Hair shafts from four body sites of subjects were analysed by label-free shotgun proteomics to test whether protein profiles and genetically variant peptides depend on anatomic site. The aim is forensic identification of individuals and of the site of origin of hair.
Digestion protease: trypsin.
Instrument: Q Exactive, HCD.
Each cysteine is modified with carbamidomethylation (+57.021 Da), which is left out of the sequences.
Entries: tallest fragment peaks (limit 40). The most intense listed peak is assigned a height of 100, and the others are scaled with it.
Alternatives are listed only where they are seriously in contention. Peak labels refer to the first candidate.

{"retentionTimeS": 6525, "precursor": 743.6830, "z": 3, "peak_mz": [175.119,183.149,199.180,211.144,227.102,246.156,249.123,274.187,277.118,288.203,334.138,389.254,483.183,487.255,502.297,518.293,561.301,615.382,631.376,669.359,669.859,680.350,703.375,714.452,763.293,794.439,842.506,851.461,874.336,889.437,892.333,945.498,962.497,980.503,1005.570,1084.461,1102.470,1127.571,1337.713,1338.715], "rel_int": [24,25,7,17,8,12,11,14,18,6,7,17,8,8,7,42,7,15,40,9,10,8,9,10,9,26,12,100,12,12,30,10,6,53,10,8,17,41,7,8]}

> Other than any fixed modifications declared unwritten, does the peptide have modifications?
Negative.

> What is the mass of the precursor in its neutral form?
M = (m/z − 1.00728) × 3 = 2228.027 Da.

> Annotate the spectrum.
{"y1": 175.119, "y2": 288.203, "y3": 389.254, "y4": 518.293, "y5": 631.376, "y6": 794.439, "y7": 851.461, "y8": 980.503, "y9": 1127.571, "y11": 1337.713, "y11++": 669.359, "b6": 763.293, "b7": 892.333, "b9": 1102.470, "y8-H2O": 962.497, "b9-H2O": 1084.461, "internal PL-CO": 183.149, "internal PL": 211.144, "internal EP": 227.102, "internal FE-CO": 249.123, "internal FE": 277.118, "internal FEG": 334.138, "internal EPLF": 487.255, "y11++ iso1": 669.859, "y11 iso1": 1338.715}

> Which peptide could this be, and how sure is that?
- CCQSNLEPLFEGYIETLR 0.99